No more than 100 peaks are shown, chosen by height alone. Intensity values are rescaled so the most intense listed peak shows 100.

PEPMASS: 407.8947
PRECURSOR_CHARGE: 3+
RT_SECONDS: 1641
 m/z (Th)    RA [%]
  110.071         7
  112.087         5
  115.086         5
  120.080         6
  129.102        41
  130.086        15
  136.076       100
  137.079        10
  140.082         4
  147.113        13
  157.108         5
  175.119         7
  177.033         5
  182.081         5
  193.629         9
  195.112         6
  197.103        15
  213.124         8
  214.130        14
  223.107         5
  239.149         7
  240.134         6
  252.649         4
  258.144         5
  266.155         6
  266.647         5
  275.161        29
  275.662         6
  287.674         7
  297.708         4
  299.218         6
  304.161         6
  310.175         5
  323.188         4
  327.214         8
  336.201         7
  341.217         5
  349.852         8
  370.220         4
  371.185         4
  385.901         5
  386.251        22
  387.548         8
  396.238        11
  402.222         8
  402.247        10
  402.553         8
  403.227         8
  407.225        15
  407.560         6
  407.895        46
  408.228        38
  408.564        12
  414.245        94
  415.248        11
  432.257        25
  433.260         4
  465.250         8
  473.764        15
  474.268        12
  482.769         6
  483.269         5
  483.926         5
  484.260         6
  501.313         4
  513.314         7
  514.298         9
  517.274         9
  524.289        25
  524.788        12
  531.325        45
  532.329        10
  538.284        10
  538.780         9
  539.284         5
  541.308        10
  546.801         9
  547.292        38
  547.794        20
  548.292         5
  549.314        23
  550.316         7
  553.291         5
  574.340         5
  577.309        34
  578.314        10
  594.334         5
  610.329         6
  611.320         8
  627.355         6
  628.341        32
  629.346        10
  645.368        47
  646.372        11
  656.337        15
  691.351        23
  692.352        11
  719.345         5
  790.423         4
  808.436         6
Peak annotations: 147.113 (y1 +K) | 432.257 (y3 +RE) | 531.325 (y4 +V) | 645.368 (y5 +N) | 323.188 (y5(2+)) | 808.436 (y6 +Y) | 214.130 (b2 +GR) | 327.214 (b3 +L) | 414.245 (b4 +S) | 577.309 (b5 +Y) | 691.351 (b6 +N) | 790.423 (b7 +V) | 473.764 (b8(2+) +R) | 538.284 (b9(2+) +E) | 129.102 (y1-H2O) | 130.086 (y1-NH3) | 258.144 (y2-H2O) | 513.314 (y4-H2O) | 514.298 (y4-NH3) | 627.355 (y5-H2O) | 628.341 (y5-NH3) | 197.103 (b2-NH3) | 396.238 (b4-H2O) | 465.250 (b8-NH3(2+)) | 299.218 (a3) | 386.251 (a4) | 549.314 (a5) | 402.222 (p-NH3(3+)) | 407.895 (p(3+)) | 370.220 (NVR internal) | 112.087 (imm. R-NH3) | 136.076 (imm. Y) | 137.079 (imm. Y+i) | 402.553 (p-NH3(3+)+i) | 408.228 (p(3+)+i) | 408.564 (p(3+)+2i) | 415.248 (b4+i) | 433.260 (y3+i) | 474.268 (b8(2+)+i) | 532.329 (y4+i) | 550.316 (a5+i) | 578.314 (b5+i) | 629.346 (y5-NH3+i) | 646.372 (y5+i) | 692.352 (b6+i)
Best hit: GRLSYNVREK
Confidence: confident, 99%
Modified residues: none
Molecular formula: C52H88N18O16
Calculated monoisotopic mass: 1220.6626 Da
Error: -0.2 ppm
Matched intensity: 66%
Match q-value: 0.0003
From protein: Serine/arginine-rich splicing factor 6 (SRSF6, Q13247)
Organism: Homo sapiens
Order not fixed by the main ion series: G1-R2

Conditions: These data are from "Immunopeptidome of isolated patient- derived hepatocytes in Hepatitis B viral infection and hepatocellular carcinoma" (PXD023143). Organism: Homo sapiens. Recorded for this sample: extract: HLA-I bound peptides (immunoprecipitation). The peptides were analyzed without enzymatic digestion. Spectra from Orbitrap Fusion Lumos, fragmentation method HCD.